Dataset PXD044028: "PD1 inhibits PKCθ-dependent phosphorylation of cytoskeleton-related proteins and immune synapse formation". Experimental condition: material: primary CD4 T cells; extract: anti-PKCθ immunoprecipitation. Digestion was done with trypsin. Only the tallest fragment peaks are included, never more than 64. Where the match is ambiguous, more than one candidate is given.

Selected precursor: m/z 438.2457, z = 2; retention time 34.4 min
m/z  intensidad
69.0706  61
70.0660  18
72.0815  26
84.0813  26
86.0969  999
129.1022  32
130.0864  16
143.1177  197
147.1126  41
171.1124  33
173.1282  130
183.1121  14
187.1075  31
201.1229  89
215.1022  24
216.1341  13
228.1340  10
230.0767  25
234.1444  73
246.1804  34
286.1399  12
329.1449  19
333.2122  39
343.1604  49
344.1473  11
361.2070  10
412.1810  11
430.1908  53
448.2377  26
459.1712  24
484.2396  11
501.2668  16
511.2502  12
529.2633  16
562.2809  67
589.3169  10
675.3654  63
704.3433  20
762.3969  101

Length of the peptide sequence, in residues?
Residue count: 8.

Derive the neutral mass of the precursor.
Subtract 1.00728 from the m/z and multiply the result by 2: 874.477 Da.

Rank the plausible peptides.
1. ISLNDVSK, probability 99%

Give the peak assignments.
- 147.1126: y(1) +K
- 234.1444: y(2) +S
- 333.2122: y(3) +V
- 448.2377: y(4) +D
- 562.2809: y(5) +N
- 675.3654: y(6) +L
- 762.3969: y(7) +S
- 201.1229: b(2) +IS
- 129.1022: y(1)-H2O
- 130.0864: y(1)-NH3
- 216.1341: y(2)-H2O
- 183.1121: b(2)-H2O
- 173.1282: a(2)
- 187.1075: internal-VS
- 215.1022: internal-DV
- 228.1340: internal-LN
- 230.0767: internal-ND
- 329.1449: internal-NDV
- 343.1604: internal-LND
- 430.1908: internal-SLND
- 72.0815: V immonium
- 84.0813: K-NH3 immonium
- 86.0969: L/I immonium

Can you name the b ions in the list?
b2.

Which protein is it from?
Protein mono-ADP-ribosyltransferase PARP4 (PARP4, Q9UKK3), residues 289 to 296.

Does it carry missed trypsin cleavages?
Zero.